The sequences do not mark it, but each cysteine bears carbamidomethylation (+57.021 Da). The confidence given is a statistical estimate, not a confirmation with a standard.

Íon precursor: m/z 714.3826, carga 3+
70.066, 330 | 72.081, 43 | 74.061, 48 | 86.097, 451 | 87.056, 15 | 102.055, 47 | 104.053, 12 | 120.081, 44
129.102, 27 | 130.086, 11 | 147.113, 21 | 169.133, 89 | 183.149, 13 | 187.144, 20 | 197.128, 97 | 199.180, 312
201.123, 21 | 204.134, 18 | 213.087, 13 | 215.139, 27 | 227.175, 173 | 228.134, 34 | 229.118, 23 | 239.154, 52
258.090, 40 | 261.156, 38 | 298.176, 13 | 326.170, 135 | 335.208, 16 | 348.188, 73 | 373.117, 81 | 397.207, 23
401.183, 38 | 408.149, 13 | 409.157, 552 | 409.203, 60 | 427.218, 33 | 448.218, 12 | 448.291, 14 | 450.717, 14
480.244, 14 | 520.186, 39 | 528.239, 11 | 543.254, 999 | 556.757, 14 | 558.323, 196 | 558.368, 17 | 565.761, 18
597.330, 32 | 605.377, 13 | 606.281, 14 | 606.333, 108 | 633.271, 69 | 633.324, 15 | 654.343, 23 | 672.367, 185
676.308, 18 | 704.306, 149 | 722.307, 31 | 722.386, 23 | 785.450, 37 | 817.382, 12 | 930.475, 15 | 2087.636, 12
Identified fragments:
70.066 → P immonium
72.081 → V immonium
74.061 → y1 2+
86.097 → L/I immonium
87.056 → N immonium
102.055 → E immonium
120.081 → F immonium
129.102 → y1-H2O
130.086 → y1-NH3
147.113 → y1
169.133 → int PV-CO
187.144 → int TL-CO
197.128 → int PV
199.180 → a2
201.123 → int IS
204.134 → y2
215.139 → int TL
227.175 → b2
228.134 → int LN
229.118 → int VE
258.090 → int PC
261.156 → y3
298.176 → int PIS
326.170 → int PVE
348.188 → y4
373.117 → int PCD
397.207 → int APVE
427.218 → int PVET
520.186 → int PCDF
558.323 → y6
597.330 → y12-H2O 2+
606.333 → y12 2+
633.271 → int PCDFL
654.343 → int PVETLN
672.367 → y7
704.306 → int PCDFLA
785.450 → y8
930.475 → b8
Assignment: LIPCDFLAPVETLNPISGGK
ID confidence: 90%
PTMs: only the fixed ones; Theoretical neutral mass: 2140.1238 Da; Precursor mass error: +1.0 ppm; Share of listed intensity explained: 61%; Cleavages seen: 9 of 19; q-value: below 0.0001; From protein: Glucose-6-phosphate isomerase (CNAG_03916, J9VJ43); Protein positions: 406-425; Protein's organism: Cryptococcus neoformans; Measured neutral mass: 2140.126 Da; Stretches of unproven order: P3-A8, P9-T12, P15-I16

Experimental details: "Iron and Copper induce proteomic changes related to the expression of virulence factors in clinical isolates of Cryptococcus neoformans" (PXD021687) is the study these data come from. Organism of origin: Cryptococcus neoformans VNI. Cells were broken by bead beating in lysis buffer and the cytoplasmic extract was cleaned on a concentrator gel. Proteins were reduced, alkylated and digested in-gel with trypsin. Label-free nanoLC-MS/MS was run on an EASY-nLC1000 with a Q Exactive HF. Experimental condition: strain: clinical isolate 2807 (VNI); material: cytoplasmic protein extract of yeast cells; medium: minimal medium. Digestion enzyme: trypsin. Acquisition instrument: Q Exactive HF.